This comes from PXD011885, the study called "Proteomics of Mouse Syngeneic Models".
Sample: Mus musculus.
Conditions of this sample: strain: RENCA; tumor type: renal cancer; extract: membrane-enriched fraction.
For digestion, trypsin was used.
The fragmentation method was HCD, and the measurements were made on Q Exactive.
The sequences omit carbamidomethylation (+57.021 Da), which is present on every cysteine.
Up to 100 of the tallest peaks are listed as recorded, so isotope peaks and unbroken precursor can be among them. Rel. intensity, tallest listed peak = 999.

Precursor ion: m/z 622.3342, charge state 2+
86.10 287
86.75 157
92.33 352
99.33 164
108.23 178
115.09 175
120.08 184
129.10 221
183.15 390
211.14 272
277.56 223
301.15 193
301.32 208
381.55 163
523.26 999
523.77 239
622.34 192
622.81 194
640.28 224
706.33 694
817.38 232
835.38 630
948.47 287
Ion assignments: y11++ = 523.26, y8 = 706.33, y9 = 835.38, int(PL-CO) = 183.15, y10 = 948.47, L/I immonium = 86.10, int(PL) = 211.14, y11++ iso1 = 523.77, y9-H2O = 817.38, y1-H2O = 129.10
Match: VVPLEADGGTTGK, 90%
Modified residues: none; Intensity explained: 62%; Bonds covered: 4 of 12; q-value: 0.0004; Species: Mus musculus; Neutral mass: 1242.654 Da; Order not fixed by the main ion series: A6-K13